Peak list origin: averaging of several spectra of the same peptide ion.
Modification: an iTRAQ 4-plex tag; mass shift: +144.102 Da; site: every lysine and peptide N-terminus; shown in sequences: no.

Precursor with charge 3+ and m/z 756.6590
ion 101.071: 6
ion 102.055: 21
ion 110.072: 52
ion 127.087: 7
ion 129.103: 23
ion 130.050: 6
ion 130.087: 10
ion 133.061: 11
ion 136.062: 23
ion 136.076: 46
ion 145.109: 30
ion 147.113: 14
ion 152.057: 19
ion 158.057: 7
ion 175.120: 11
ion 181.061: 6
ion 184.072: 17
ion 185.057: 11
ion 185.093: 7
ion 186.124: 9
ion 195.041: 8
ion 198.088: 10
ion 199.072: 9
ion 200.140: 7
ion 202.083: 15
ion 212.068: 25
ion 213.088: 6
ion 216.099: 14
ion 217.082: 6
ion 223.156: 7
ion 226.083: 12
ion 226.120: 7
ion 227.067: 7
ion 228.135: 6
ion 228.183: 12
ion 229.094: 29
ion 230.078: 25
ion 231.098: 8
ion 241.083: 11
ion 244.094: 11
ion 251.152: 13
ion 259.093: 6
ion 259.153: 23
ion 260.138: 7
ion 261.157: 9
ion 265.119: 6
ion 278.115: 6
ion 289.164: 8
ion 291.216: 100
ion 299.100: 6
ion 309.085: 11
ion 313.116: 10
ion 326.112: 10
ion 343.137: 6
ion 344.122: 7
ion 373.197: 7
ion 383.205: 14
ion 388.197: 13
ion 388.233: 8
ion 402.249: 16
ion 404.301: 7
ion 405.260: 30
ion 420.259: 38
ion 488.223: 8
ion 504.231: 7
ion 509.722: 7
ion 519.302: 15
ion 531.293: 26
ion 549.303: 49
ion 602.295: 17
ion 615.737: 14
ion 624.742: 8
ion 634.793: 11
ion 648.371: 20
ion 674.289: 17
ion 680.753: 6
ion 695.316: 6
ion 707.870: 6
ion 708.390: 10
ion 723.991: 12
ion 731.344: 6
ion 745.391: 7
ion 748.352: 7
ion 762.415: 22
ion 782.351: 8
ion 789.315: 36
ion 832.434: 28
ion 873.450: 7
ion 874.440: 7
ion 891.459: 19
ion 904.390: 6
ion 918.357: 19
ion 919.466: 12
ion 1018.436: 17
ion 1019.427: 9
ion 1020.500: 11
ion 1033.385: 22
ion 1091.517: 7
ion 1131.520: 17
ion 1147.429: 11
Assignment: NEDGNDEDNTEENVEEK, probability 99%
Modifications: only the fixed ones | Formula: C83[13C]6H138N24[15N]2O43 | Calculated mass: 2266.9553 Da | Order not shown by the fragments: D3-N5
Peak assignments:
291.22	y1
420.26	y2
549.30	y3
648.37	y4
762.42	y5
891.46	y6
1020.50	y7
259.15	b1
388.20	b2
674.29	b5
789.32	b6
918.36	b7
1033.39	b8
1147.43	b9
402.25	y2-H2O
531.29	y3-H2O
745.39	y5-NH3
373.20	y5-NH3^2
873.45	y6-H2O
102.06	E immonium
145.11	intact tag
874.44	y6-H2O+i

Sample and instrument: Sample: Plasmodium falciparum. Fragmentation | HCD.